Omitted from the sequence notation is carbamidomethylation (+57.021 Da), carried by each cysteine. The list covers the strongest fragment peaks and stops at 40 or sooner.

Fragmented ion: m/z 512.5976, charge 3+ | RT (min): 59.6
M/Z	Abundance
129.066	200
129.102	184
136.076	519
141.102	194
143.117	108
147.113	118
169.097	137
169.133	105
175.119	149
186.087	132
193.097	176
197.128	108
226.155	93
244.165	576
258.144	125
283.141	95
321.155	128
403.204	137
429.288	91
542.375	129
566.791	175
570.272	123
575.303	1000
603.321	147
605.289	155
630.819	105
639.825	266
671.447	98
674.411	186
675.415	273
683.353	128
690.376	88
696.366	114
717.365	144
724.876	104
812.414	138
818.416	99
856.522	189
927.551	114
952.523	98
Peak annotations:
y1 +R 175.119
y3 +NN 403.204
y5 +SL 603.321
y6 +N 717.365
y7 +T 818.416
y11^2+ 639.825
y12^2+ +L 696.366
y13^2+ +G 724.876
b3 +SGL 258.144
b6 +E[Cation:Na]PV 605.289
y11-18^2+ 630.819
Sequence: SGLEPVITNSLNNR + a sodium ion in place of a proton (+21.982 Da) (site open) 0.90
Taxon: Streptococcus mutans | Precursor neutral mass: 1534.771 Da

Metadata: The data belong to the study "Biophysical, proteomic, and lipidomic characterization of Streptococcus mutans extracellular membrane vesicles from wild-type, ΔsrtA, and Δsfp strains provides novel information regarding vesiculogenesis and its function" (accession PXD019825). In terms of species, the sample is from Streptococcus mutans serotype C. Experimental condition: material: cytoplasmic membrane; medium: Terleckyj defined medium; genotype: srtA deletion. The proteins underwent trypsin digestion. Which instrument? Q Exactive HF.